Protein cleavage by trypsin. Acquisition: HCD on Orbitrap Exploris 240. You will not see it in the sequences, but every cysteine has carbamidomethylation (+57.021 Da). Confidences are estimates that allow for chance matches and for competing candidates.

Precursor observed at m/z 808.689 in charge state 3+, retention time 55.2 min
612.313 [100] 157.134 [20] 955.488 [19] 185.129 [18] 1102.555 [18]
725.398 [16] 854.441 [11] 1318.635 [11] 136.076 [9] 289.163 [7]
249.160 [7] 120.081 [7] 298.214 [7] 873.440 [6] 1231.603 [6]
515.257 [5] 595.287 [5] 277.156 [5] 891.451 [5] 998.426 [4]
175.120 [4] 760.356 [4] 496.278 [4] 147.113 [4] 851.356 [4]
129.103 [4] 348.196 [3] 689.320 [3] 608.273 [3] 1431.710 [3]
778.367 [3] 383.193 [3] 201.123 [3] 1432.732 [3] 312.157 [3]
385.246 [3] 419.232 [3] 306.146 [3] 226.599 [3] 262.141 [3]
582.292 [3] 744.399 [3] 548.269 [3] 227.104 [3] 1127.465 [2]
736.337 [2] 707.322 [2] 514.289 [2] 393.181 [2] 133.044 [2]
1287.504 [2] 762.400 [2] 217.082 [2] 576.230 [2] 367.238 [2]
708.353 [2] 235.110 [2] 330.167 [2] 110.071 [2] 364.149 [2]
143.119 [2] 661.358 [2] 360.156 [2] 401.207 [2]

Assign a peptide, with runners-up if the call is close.
IYAAYIDPETCEFDQSQMDK
Confidence: near certain
Close rivals: none close

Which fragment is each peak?
120.08 [Imm-F], 129.10 [y1-H2O], 133.04 [Imm-C(cam)], 136.08 [Imm-Y], 147.11 [y1], 249.16 [a2], 262.14 [y2], 277.16 [b2], 348.20 [b3], 360.16 [y6-NH3++], 393.18 [y3], 419.23 [b4], 582.29 [b5], 608.27 [y5], 736.34 [y6], 851.36 [y7], 998.43 [y8], 1127.47 [y9], 1287.50 [y10]
Probably co-isolated: AILSEFTEIPPENR (2+, m/z 808.42): 175.12 [y1], 185.13 [b2], 289.16 [y2], 298.21 [b3], 385.25 [b4], 514.29 [b5], 515.26 [y4], 612.31 [y5], 661.36 [b6], 725.40 [y6], 854.44 [y7], 891.45 [b8], 955.49 [y8], 1102.56 [y9], 1231.60 [y10], 1318.64 [y11], 1431.71 [y12]